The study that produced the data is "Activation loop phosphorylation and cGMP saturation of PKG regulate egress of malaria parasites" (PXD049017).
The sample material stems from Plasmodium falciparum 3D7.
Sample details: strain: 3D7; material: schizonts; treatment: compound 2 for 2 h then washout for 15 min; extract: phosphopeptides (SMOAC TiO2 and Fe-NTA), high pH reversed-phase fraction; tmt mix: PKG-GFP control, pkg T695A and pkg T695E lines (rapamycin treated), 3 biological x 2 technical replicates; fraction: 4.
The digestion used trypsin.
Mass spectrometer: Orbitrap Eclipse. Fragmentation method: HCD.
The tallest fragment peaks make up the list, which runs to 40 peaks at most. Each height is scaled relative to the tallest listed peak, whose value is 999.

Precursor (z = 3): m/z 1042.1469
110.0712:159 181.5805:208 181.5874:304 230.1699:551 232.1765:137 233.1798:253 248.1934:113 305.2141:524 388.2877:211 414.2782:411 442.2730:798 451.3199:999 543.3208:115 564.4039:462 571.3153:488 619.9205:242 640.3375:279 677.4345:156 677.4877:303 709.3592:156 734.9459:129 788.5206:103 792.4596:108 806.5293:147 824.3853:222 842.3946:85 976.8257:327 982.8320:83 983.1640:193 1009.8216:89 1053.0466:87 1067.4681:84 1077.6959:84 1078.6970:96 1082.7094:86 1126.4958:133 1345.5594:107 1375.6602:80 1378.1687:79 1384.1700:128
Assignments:
  451.32 y1+
  442.27 b1+
  305.21 tag ion
  571.32 b2+
  564.40 y2+
  414.28 a1+
  677.49 y3+
  640.34 b3-H2O+
  619.92 y5++
  110.07 Imm-H
  677.43 y6++
  806.53 y4+
  734.95 y7++
  543.32 a2+
  792.46 y8++
  788.52 y4-H2O+
  842.39 b5-H3PO4+
Proposed sequence: (tmtpro)-HESS(ph)DNEY(ph)DDDDK(tmtpro)EIIK(tmtpro) (prob. 35%); or (tmtpro)-HES(ph)SDNEY(ph)DDDDK(tmtpro)EIIK(tmtpro) (prob. 35%); or (tmtpro)-HES(ph)S(ph)DNEYDDDDK(tmtpro)EIIK(tmtpro) (prob. 25%)
The fragments leave the site open.
Precursor neutral mass: 3123.419 Da